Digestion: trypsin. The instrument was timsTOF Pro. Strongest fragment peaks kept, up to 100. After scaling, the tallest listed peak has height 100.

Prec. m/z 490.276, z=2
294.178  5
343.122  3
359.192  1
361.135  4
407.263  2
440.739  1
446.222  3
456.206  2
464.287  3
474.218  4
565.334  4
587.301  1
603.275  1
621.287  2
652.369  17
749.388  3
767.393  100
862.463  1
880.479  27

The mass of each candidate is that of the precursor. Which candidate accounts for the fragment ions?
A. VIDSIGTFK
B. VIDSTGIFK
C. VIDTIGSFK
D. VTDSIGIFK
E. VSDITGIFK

Answer: B
The counts of b and y ions that match are 6 for A, 8 for B, 5 for C, 5 for D and 6 for E.

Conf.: almost certain
Matched peaks: y2 at 294.18, internal-STGI at 359.19, internal-DSTG at 361.14, y3 at 407.26, y8²⁺ at 440.74, y4 at 464.29, y5 at 565.33, y6 at 652.37, y7-H2O at 749.39, y7 at 767.39, y8-H2O at 862.46, y8 at 880.48